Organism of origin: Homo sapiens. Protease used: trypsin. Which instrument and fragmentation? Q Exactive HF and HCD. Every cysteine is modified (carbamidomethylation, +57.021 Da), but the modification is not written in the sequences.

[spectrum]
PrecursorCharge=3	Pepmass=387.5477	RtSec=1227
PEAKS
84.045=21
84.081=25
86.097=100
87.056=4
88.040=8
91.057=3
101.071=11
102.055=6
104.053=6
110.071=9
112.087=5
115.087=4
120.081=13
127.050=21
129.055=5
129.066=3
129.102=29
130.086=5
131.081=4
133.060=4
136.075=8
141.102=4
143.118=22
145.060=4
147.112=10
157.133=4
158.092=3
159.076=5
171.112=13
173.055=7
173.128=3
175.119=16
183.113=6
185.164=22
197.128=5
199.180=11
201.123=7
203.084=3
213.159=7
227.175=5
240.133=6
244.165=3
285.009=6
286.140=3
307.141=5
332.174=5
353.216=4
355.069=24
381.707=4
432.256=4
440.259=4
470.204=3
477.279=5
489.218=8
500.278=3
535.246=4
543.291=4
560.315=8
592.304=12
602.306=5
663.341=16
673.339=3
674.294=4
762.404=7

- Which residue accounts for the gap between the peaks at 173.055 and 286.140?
  Measured gap 113.085 versus residue mass 113.084: a match to leucine or isoleucine (L/I).

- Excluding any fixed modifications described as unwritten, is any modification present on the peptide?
  Nope.

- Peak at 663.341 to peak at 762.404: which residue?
  The spacing of 99.063 matches valine (V), whose residue mass is 99.068.

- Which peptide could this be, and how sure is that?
    GDLIVADSSRK: 0.99

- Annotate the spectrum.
  imm K-NH3 at 84.081 | imm L/I at 86.097 | imm D at 88.040 | imm R-NH3 at 112.087 | y1-H2O at 129.102 | y1-NH3 at 130.086 | a2 at 145.060 | y1 at 147.112 | b2 at 173.055 | b3 at 286.140 | y6++ at 332.174 | y7++ at 381.707 | y4 at 477.279 | y5 at 592.304 | y6 at 663.341 | y7 at 762.404